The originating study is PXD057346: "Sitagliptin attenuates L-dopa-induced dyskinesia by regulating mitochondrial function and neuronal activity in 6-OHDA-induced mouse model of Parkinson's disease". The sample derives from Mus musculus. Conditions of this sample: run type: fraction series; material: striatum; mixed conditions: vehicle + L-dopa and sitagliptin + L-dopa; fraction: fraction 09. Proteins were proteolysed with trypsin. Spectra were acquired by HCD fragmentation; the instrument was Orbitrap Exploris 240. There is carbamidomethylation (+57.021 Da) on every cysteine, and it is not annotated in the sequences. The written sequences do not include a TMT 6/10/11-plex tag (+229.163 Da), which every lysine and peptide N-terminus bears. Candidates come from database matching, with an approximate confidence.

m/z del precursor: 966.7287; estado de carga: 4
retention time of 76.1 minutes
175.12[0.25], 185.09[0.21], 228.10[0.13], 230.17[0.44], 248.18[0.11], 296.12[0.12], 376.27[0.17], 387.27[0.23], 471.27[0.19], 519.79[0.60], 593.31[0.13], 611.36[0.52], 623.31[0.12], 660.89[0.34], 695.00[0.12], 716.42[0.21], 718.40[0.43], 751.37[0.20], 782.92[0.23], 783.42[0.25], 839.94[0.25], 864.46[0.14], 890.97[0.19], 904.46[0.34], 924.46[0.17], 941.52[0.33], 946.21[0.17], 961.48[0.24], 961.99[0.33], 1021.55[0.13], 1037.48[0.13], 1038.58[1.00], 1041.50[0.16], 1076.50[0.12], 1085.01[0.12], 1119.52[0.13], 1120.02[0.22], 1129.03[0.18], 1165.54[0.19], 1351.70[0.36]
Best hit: TYEQIKVDENENCSSLGSPSEPPQTLDLVR [confident]
Modified residues: only the fixed ones | Elemental formula: C159[13C]8H269N41[15N]2O59S | Precursor error: -11.5 ppm | Intensity explained: 82% | Backbone bonds with an ion: 18 of 29 | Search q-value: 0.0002 | Taxon: Mus musculus | Neutral mass: 3862.886 Da | Residues the ladder does not order: T1-E3, S15-S18, P19-E21, P23-Q24, T25-D27, L28-V29
Identified fragments: y9 at 1038.58; y9++ at 519.79; b6++ at 611.36; intact tag at 230.17; b8++ at 718.40; y12 at 1351.70; b7++ at 660.89; b11++ at 904.46; y8 at 941.52; b12++ isotope at 961.99; y1 at 175.12; b10++ at 839.94; b9++ isotope at 783.42; b12++ at 961.48; y3 at 387.27; b9++ at 782.92; b15-NH3++ at 1120.02; int(SP) at 185.09; y6 at 716.42; b4 at 751.37; y8++ at 471.27; b13++ at 1041.50; b5 at 864.46; y9-NH3 at 1021.55; b15-H2O++ at 1119.52; b3 at 623.31; b14++ at 1085.01; b14-NH3++ at 1076.50